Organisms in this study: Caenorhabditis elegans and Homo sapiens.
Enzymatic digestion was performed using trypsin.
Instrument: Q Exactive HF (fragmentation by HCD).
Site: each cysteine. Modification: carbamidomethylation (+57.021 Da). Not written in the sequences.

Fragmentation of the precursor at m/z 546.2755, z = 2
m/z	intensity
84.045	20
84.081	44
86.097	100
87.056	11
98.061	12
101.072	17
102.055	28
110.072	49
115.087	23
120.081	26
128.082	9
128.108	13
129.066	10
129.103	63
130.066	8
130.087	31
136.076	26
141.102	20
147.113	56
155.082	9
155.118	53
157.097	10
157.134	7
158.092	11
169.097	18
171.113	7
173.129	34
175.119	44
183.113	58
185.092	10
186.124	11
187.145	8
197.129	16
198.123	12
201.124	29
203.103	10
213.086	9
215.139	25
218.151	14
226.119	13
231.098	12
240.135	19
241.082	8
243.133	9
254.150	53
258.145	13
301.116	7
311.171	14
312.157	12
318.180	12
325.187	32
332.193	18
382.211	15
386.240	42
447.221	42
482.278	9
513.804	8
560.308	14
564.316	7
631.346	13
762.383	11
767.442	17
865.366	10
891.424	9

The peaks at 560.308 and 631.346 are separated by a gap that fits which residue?
It works out to 71.038, which fits alanine (A) (residue mass 71.037).

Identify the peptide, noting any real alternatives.
VTEMAIN[+0.9840]GQK
Conf.: very strong, 99%

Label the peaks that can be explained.
- immonium E-H2O, 84.045
- immonium K-NH3, 84.081
- immonium L/I, 86.097
- immonium Q, 101.072
- immonium E, 102.055
- y1-H2O, 129.103
- y1-NH3, 130.087
- y1, 147.113
- a2, 173.129
- b2-H2O, 183.113
- b2, 201.124
- y2-NH3, 258.145
- internal N[+0.9840]GQ, 301.116
- b3-H2O, 312.157
- y3, 332.193
- y4, 447.221
- y5, 560.308
- y6, 631.346
- y7, 762.383
- y8, 891.424